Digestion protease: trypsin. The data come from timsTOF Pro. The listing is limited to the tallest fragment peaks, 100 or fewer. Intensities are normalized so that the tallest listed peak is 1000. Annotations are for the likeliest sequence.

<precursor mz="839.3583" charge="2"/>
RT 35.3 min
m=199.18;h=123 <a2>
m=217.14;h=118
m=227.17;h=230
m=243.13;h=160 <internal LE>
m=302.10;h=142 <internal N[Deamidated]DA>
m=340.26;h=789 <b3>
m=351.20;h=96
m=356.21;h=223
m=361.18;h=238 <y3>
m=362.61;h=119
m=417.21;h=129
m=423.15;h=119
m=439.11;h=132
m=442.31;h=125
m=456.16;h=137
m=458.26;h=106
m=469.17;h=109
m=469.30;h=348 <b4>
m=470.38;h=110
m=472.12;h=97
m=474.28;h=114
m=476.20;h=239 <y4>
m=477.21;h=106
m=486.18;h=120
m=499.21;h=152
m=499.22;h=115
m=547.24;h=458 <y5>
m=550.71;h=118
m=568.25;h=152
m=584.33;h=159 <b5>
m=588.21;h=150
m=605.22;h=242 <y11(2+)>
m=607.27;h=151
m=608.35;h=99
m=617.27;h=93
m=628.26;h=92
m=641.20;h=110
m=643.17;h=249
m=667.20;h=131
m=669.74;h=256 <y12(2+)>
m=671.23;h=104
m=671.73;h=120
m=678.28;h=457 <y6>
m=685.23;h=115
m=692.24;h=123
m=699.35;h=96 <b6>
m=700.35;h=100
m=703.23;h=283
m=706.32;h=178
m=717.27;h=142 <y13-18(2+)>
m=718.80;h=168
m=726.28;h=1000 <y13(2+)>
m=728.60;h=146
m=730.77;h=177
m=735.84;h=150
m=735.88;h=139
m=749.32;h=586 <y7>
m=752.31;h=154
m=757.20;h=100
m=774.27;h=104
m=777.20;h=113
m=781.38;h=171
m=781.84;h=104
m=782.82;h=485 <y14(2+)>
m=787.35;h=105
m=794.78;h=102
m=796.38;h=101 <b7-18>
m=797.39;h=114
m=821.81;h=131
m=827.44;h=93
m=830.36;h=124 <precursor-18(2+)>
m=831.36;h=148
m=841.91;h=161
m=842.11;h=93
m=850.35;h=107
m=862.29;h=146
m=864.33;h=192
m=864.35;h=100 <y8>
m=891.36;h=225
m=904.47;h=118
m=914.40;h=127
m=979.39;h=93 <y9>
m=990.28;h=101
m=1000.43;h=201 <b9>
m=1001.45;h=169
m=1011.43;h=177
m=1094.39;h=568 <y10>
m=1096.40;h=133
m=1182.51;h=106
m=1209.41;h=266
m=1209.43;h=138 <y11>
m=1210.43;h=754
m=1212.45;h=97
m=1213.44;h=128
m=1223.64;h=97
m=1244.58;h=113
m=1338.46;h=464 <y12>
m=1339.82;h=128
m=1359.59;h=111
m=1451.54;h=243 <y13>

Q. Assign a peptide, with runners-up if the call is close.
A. IILEDDN[Deamidated]DAMADADR
Confidence: very high

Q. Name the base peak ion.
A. The ion y13(2+) accounts for m/z 726.28: the last 13 residues (LEDDNDAMADADR), charge 2+.

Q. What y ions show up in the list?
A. y3, y4, y5, y6, y7, y8, y9, y10, y11, y12, y13 and y14.